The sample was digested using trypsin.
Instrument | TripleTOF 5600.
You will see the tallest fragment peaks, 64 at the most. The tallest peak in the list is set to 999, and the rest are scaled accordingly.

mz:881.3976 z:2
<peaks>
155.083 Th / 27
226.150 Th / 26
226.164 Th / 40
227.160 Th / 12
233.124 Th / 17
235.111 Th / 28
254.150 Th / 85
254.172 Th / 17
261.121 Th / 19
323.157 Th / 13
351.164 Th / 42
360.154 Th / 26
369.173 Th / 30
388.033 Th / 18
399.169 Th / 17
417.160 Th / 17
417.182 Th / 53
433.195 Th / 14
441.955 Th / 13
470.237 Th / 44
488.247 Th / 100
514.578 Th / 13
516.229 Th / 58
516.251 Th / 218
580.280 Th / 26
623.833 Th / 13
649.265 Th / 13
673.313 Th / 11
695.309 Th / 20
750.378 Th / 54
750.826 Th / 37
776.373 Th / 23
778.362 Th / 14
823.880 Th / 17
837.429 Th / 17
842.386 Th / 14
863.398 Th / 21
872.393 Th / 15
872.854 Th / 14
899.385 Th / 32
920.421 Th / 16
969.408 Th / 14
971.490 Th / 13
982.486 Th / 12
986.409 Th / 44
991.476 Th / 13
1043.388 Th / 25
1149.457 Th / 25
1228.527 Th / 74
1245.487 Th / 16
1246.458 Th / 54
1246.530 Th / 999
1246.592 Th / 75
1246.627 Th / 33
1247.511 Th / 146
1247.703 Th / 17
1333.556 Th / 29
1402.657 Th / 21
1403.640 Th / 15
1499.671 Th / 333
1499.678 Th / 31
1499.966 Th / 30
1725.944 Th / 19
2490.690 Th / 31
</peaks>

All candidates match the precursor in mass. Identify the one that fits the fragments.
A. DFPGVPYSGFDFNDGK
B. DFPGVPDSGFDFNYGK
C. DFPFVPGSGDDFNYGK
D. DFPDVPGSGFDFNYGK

Choice A (DFPGVPYSGFDFNDGK).

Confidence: confident
Ions assigned:
int(PG)	155.083
a(2)+	235.111
int(PGV)	254.150
b(3)+	360.154
b(4)-H2O+	399.169
b(4)+	417.182
b(5)+	516.251
y(5)+	580.280
y(12)++	673.313
y(6)+	695.309
b(7)+	776.373
y(15)++	823.880
y(7)+	842.386
b(8)+	863.398
p-H2O++	872.393
y(8)+	899.385
b(9)+	920.421
y(9)-NH3+	969.408
y(9)+	986.409
y(11)-H2O+	1228.527
y(11)+	1246.530
y(13)+	1402.657
y(14)+	1499.678